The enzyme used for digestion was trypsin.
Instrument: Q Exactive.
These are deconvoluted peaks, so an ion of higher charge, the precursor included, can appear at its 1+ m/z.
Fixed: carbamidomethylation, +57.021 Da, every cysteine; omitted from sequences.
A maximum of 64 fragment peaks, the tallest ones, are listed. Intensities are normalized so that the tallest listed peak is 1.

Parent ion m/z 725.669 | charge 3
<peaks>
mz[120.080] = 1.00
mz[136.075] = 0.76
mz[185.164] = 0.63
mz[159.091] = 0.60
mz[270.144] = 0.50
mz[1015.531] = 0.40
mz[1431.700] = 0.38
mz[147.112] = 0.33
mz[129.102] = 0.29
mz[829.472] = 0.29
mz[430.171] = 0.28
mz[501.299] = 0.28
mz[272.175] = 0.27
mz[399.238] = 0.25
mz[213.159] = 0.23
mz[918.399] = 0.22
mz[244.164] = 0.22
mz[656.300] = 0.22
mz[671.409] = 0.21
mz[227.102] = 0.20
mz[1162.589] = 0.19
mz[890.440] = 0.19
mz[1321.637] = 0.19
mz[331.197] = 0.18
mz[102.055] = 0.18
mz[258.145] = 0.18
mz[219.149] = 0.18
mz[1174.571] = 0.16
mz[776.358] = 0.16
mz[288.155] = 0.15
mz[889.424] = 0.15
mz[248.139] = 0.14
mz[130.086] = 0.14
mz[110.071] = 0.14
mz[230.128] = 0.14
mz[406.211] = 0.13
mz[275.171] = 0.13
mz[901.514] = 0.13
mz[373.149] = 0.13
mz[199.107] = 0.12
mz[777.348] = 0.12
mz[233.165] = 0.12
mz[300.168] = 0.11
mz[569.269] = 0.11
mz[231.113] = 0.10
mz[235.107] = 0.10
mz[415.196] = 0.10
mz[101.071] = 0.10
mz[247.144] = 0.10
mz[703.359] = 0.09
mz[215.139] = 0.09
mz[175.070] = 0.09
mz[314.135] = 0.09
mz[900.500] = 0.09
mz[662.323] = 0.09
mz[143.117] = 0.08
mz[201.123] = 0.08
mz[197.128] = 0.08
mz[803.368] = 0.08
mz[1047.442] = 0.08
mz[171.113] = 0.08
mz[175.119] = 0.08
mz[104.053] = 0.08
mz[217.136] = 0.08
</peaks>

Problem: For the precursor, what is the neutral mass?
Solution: The m/z less the proton mass (1.00728), all multiplied by 3, is 2173.985 Da.

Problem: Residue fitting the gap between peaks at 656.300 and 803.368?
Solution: Gap: 147.068 | Match: phenylalanine (F) | Residue mass: 147.068

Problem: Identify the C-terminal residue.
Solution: It is lysine (K).

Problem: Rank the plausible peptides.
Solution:
- VIWIDSPESTEDFSYMQK, 0.99

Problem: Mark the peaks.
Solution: 120.080: F immonium, 136.075: Y immonium, 185.164: a(2), 159.091: W immonium, 147.112: y(1), 129.102: y(1)-H2O, 272.175: internal IW-CO, 399.238: b(3), 213.159: b(2), 918.399: y(7), 656.300: y(5), 227.102: internal PE, 102.055: E immonium, 258.145: y(2)-NH3, 130.086: y(1)-NH3, 406.211: y(3), 275.171: y(2), 199.107: internal PE-CO, 300.168: internal IW, 569.269: y(4), 235.107: internal FS, 415.196: internal WID, 101.071: Q immonium, 314.135: internal SPE, 803.368: y(6), 1047.442: y(8), 104.053: M immonium

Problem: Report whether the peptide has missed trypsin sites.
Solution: No, none.

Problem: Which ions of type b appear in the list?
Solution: b2 and b3.

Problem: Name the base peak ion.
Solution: m/z 120.080 is identified as F immonium, representing the immonium ion of phenylalanine.

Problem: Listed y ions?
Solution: y1, y2, y3, y4, y5, y6, y7 and y8.